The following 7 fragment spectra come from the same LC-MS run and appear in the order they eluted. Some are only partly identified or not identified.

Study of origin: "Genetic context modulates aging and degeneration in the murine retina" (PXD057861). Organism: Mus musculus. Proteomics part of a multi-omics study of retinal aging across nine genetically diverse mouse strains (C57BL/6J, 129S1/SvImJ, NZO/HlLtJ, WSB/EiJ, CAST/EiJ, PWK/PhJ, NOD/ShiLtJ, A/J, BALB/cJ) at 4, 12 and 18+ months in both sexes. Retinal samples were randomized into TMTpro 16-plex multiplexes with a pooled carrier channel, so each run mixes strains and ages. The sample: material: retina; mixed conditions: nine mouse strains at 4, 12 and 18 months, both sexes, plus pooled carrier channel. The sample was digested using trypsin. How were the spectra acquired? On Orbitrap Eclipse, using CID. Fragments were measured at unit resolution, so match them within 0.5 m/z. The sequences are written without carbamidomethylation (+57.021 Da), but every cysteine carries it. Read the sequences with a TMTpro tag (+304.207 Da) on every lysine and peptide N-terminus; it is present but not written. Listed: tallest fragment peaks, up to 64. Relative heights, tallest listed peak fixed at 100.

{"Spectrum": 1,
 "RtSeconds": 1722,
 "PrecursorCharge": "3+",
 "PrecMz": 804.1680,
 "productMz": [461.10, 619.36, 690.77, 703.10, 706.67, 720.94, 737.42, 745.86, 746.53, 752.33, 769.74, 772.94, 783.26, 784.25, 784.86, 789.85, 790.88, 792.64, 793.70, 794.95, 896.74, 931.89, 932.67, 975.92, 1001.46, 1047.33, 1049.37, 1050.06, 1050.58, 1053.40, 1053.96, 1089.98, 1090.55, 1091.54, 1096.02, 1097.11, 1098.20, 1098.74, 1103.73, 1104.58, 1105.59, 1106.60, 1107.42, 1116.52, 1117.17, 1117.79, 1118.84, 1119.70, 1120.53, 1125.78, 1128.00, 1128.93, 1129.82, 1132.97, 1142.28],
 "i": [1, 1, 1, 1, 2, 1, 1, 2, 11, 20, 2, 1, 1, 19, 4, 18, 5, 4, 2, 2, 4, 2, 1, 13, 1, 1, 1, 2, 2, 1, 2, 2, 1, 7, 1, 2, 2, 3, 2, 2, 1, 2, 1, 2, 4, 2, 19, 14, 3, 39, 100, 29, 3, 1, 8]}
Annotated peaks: none made
Proposed peptide: unidentified

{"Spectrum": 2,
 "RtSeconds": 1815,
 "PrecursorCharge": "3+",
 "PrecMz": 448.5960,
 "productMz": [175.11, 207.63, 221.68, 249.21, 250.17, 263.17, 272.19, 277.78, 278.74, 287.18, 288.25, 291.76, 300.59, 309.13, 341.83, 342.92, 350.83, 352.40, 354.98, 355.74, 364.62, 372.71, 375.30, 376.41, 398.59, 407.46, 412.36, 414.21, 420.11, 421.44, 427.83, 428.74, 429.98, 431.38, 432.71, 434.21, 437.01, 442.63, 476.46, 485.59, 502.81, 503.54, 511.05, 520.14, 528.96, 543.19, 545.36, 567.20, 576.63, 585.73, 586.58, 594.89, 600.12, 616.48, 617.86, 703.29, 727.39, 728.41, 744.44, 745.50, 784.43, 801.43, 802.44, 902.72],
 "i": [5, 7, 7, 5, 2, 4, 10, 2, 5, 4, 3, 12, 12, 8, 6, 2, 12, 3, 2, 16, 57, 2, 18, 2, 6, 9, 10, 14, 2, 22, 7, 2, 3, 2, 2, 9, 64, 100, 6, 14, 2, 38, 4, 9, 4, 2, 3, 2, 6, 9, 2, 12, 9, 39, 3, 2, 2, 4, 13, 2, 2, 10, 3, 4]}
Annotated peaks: none made
Proposed peptide: unknown

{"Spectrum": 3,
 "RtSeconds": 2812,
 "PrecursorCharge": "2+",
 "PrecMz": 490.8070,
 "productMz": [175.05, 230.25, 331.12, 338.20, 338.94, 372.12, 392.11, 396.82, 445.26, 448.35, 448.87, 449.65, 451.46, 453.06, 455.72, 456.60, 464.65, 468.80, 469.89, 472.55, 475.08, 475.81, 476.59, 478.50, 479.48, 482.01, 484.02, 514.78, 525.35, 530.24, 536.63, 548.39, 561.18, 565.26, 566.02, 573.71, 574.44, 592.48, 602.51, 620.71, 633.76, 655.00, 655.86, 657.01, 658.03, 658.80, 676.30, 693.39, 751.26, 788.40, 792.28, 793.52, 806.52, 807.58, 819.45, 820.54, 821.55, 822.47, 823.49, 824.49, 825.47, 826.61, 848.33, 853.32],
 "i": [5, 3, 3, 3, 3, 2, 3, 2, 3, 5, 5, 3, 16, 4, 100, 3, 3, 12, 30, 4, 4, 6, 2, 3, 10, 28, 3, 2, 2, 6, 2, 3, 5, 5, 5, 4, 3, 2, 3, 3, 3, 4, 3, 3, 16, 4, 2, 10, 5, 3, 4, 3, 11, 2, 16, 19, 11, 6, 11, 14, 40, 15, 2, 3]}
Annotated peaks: none made
Proposed peptide: no reliable match

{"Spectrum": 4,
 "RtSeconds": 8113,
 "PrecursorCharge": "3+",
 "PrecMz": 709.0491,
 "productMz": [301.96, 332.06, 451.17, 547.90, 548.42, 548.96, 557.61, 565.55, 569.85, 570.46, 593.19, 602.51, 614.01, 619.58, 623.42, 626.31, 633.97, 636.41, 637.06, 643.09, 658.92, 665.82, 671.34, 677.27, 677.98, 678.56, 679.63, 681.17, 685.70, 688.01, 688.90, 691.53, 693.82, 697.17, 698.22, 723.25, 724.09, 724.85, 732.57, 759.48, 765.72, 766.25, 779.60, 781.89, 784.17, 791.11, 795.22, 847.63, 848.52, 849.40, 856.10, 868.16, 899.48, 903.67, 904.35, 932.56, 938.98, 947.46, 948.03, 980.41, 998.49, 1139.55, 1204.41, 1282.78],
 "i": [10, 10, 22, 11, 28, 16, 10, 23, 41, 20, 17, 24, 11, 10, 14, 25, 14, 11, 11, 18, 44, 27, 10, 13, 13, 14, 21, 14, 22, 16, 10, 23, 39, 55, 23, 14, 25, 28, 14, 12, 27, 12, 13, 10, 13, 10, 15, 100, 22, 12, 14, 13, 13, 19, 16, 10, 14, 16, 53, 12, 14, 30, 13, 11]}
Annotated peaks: none made
Proposed peptide: none found

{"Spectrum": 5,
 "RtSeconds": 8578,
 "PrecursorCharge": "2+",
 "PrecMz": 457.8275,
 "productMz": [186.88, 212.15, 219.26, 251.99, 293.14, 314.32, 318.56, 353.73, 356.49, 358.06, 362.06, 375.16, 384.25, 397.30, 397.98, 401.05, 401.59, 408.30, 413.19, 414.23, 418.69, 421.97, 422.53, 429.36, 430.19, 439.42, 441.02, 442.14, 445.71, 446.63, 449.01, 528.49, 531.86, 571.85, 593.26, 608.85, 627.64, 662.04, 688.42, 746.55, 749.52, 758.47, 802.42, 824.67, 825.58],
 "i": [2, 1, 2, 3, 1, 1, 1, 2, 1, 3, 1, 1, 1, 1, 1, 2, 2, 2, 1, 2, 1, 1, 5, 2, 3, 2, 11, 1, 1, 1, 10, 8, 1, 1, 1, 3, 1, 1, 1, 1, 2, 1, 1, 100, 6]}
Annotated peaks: none made
Proposed peptide: not identified

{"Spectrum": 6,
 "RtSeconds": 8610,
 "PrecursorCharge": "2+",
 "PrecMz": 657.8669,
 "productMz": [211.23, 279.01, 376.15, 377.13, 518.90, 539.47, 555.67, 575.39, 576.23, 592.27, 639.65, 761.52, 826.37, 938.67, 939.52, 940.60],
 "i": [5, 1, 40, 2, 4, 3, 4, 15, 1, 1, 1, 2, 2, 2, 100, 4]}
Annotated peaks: none made
Proposed peptide: no reliable match

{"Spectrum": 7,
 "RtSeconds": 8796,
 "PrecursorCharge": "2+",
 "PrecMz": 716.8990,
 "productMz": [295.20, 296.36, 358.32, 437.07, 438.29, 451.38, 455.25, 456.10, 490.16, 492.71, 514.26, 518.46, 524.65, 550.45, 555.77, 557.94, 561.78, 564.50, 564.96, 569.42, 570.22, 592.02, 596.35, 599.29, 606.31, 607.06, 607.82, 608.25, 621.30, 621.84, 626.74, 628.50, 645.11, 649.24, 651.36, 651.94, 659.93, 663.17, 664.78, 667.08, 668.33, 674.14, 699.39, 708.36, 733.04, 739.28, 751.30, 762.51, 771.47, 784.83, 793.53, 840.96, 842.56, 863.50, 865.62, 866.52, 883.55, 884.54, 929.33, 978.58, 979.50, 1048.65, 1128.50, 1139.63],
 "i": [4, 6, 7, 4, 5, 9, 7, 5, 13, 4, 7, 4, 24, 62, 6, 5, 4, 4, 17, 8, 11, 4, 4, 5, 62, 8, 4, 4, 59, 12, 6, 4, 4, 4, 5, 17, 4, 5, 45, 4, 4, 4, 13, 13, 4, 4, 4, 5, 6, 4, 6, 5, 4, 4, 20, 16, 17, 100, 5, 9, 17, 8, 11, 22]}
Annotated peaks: none made
Proposed peptide: unidentified